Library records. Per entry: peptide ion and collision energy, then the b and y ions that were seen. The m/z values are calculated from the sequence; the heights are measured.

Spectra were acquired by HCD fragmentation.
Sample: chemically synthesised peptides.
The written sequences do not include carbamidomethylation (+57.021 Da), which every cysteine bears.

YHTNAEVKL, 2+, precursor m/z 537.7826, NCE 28
132.102[4] y1,
260.197[45] y2,
301.130[100] b2,
358.654[2] b6(2+),
359.265[24] y3,
402.177[12] b3,
456.251[57] y8(2+),
472.235[10] b8(2+),
488.308[3] y4,
516.220[3] b4,
559.345[3] y5,
587.257[11] b5,
673.388[10] y6,
716.300[51] b6,
774.436[86] y7,
815.368[67] b7,
911.495[4] y8,
943.463[3] b8

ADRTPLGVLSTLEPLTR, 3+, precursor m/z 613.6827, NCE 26
175.119[5] y1,
243.655[7] y4(2+),
276.167[4] y2,
356.193[6] b7(2+),
364.719[2] y6(2+),
405.727[54] b8(2+),
415.243[4] y7(2+),
458.759[4] y8(2+),
462.269[41] b9(2+),
486.303[90] y4,
505.785[14] b10(2+),
515.301[4] y9(2+),
556.309[5] b11(2+),
612.851[2] b12(2+),
615.346[88] y5,
654.357[11] b6,
677.372[5] b13(2+),
711.378[30] b7,
728.430[63] y6,
782.441[8] b15(2+),
810.447[100] b8,
829.478[39] y7,
916.510[76] y8,
923.531[28] b9,
1010.563[7] b10,
1029.594[12] y9,
1111.611[7] b11

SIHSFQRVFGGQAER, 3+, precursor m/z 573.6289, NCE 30
175.119[10] y1,
201.123[5] b2,
338.182[13] b3,
425.214[1] b4,
428.725[3] b7(2+),
510.273[3] y9(2+),
560.279[2] y5,
574.302[55] y10(2+),
617.300[8] y6,
647.836[21] y11(2+),
672.844[1] b12(2+),
691.352[100] y12(2+),
759.882[62] y13(2+),
764.369[7] y7,
863.437[3] y8

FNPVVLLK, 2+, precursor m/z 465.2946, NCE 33
147.113[14] y1,
260.197[14] y2,
262.119[30] b2,
334.739[42] y6(2+),
373.281[23] y3,
472.349[27] y4,
571.418[14] y5,
668.471[100] y6,
782.513[6] y7

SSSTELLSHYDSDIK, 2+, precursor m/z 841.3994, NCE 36
147.113[88] y1,
175.071[41] b2,
260.197[100] y2,
363.151[6] b4,
375.224[8] y3,
439.206[4] y7(2+),
462.256[38] y4,
482.722[6] y8(2+),
492.194[21] b5,
577.283[46] y5,
605.278[14] b6,
740.346[63] y6,
877.405[54] y7,
942.453[6] b9,
964.437[95] y8,
1077.521[55] y9,
1105.516[6] b10,
1190.605[36] y10,
1220.543[6] b11,
1319.648[16] y11,
1420.695[10] y12,
1422.602[25] b13

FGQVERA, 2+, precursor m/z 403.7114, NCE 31
205.097[12] b2,
246.156[15] y2,
333.156[6] b3,
375.199[24] y3,
474.267[45] y4,
602.326[29] y5,
659.347[100] y6

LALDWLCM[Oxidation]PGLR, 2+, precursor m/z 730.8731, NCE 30
175.119[11] y1,
185.128[61] b2,
288.203[2] y2,
298.213[11] b3,
345.224[3] y3,
375.175[2] y6(2+),
413.239[26] b4,
431.717[2] y7(2+),
442.277[55] y4,
524.757[15] y8(2+),
582.270[4] y9(2+),
589.313[25] y5,
599.319[21] b5,
638.812[7] y10(2+),
674.331[2] y11(2+),
712.403[7] b6,
749.343[100] y6,
862.427[70] y7,
872.433[2] b7,
1019.469[3] b8,
1048.507[43] y8,
1163.534[49] y9,
1276.618[13] y10,
1347.655[3] y11

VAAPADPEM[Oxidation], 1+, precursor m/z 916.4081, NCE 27
166.053[4] y1,
171.113[1] b2,
242.150[2] b3,
295.096[4] y2,
339.203[2] b4,
392.149[100] y3,
410.240[1] b5,
507.176[21] y4,
525.267[10] b6,
578.213[1] y5,
675.265[71] y6,
746.303[24] y7,
751.362[3] b8

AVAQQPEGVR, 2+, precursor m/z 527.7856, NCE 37
171.113[39] b2,
175.119[11] y1,
242.150[7] b3,
274.187[1] y2,
279.156[6] y5(2+),
331.209[18] y3,
370.208[4] b4,
460.251[4] y4,
498.267[2] b5,
557.304[100] y5,
685.363[36] y6,
813.421[19] y7,
884.458[55] y8

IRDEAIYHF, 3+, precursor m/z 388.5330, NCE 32
166.086[17] y1,
193.113[5] b3(2+),
257.635[5] b4(2+),
270.192[11] b2,
290.150[2] y4(2+),
303.145[84] y2,
385.219[31] b3,
466.208[41] y3,
514.262[100] b4,
525.754[4] y8(2+),
579.293[15] y4,
585.299[67] b5,
650.330[4] y5,
698.383[3] b6

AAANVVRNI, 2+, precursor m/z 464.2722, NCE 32
132.102[4] y1,
143.081[75] b2,
214.119[20] b3,
246.145[4] y2,
328.162[9] b4,
402.246[33] y3,
427.230[6] b5,
501.314[100] y4,
600.383[54] y5,
682.399[4] b7,
714.426[76] y6,
785.463[75] y7,
796.442[10] b8,
856.500[9] y8

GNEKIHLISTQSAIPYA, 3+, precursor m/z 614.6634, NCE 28
172.072[3] b2,
253.118[18] y2,
301.114[3] b3,
350.171[100] y3,
542.293[3] b5,
611.333[6] b11(2+),
654.849[11] b12(2+),
679.352[2] b6,
690.367[47] b13(2+),
746.910[37] b14(2+),
792.436[3] b7,
795.436[2] b15(2+),
905.520[7] b8,
992.552[1] b9,
1379.728[3] b13